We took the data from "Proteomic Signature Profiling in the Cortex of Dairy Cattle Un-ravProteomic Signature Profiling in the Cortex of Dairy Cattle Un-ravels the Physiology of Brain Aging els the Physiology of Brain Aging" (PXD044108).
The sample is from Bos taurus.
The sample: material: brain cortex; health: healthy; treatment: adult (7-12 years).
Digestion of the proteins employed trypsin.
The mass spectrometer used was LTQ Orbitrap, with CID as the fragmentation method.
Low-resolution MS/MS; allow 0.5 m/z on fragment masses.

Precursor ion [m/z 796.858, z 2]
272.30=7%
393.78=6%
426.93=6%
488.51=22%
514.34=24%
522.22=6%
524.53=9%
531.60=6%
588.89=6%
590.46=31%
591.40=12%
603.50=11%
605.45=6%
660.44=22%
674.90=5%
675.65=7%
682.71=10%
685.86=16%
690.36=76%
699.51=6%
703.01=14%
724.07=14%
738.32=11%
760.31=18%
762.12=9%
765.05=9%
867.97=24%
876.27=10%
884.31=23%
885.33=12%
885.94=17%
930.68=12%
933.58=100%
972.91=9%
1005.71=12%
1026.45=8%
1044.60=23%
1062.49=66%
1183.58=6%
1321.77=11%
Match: TSENVEGSVSDSEPR
Assignment confidence: 99%
Chemical formula: C62H101N19O30
Theoretical neutral mass: 1591.6962 Da
Intensity explained: 55%
Protein: Reticulon (RTN3, A0AAA9SSQ7)
Position in protein: 546-560
Taxon: Bos taurus
Order not fixed by the main ion series: T1-S2, E3-V5, G7-V9, S12-E13, P14-R15
Matched peaks: 272.30: y2+; 488.51: y4+; 514.34: b5-NH3+; 531.60: b5+; 603.50: y5+; 660.44: b6+; 690.36: y6+; 699.51: b7-H2O+; 703.01: y13++; 933.58: y9+; 1044.60: y10-H2O+; 1062.49: y10+; 1321.77: b13+